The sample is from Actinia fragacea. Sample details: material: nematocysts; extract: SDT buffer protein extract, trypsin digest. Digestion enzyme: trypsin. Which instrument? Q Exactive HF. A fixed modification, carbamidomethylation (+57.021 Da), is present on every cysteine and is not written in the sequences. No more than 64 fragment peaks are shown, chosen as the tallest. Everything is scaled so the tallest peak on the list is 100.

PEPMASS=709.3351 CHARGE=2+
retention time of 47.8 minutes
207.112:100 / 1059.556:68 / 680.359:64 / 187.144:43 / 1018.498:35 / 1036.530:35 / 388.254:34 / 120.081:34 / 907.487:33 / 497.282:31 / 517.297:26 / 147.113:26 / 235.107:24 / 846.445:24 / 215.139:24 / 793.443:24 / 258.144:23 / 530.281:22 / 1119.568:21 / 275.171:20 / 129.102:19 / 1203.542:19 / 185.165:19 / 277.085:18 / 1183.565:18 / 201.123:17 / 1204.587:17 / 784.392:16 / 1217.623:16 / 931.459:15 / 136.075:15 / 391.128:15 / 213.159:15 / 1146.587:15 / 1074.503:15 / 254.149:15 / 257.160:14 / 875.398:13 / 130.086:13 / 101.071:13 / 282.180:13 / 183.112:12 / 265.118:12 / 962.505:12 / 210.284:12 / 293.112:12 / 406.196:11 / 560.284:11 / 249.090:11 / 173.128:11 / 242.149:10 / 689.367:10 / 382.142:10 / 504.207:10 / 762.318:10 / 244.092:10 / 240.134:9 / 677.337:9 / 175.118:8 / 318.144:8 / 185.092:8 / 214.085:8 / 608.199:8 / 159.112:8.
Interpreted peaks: y1 (147.113), y2 (275.171), y3 (388.254), y4 (517.297), y5 (680.359), y6 (793.443), y7 (907.487), y8 (1036.530), y9 (1183.565), b2 (235.107), b3 (382.142), y1-H2O (129.102), y1-NH3 (130.086), y2-H2O (257.160), y2-NH3 (258.144), y9-CH4SO (1119.568), b3-CH4SO (318.144), b5-NH3 (608.199), a2 (207.112), prec-CH4SO++ (677.337), internal M[Oxidation]EN (391.128), internal IYE (406.196), internal M[Oxidation]ENI (504.207), immonium Q (101.071), immonium F (120.081), immonium Y (136.075)
Peptide call: SFM[Oxidation]ENIYELQK
Estimated probability: 99%
Mods: oxidation on M3
Elemental formula: C63H96N14O21S
Calculated monoisotopic mass: 1416.6595 Da
Precursor mass error: -2.7 ppm
Bond coverage: 9 of 10
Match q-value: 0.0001
Neutral mass: 1416.656 Da